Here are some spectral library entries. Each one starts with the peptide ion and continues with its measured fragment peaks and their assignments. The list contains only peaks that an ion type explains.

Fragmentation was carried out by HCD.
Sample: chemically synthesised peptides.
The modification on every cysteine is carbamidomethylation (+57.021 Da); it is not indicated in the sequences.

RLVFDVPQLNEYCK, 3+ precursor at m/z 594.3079
120.08:3 <imm(F)>
129.10:3 <y1-H2O+>
130.09:2 <y1-NH3+>
133.04:2 <imm(C(cam))>
136.08:3 <imm(Y)>
147.11:4 <y1+>
198.12:4 <internal PQ-CO>
226.12:17 <internal PQ>
228.13:1 <internal LN>
244.09:2 <internal NE>
263.10:3 <internal FD>
289.13:2 <y2-H2O+>
307.14:11 <y2+>
324.10:1 <internal YC>
339.21:3 <internal PQL>
357.18:1 <internal LNE>
369.26:5 <b3+>
407.16:2 <internal NEY>
453.25:1 <internal PQLN>
470.21:8 <y3+>
516.33:3 <b4+>
517.74:10 <y8-NH3++>
526.25:23 <y8++>
581.24:2 <y4-H2O+>
582.29:3 <internal PQLNE>
599.25:5 <y4+>
614.33:3 <b5-NH3+>
631.36:100 <b5+>
696.27:2 <y5-NH3+>
702.43:4 <a6+>
713.29:15 <y5+>
730.43:46 <b6+>
745.35:2 <internal PQLNEY>
809.35:1 <y6-NH3+>
826.38:18 <y6+>
936.42:1 <y7-H2O+>
937.41:7 <y7-NH3+>
954.44:7 <y7+>
1034.45:1 <y8-NH3+>
1051.49:12 <y8+>
Conf.: 0.99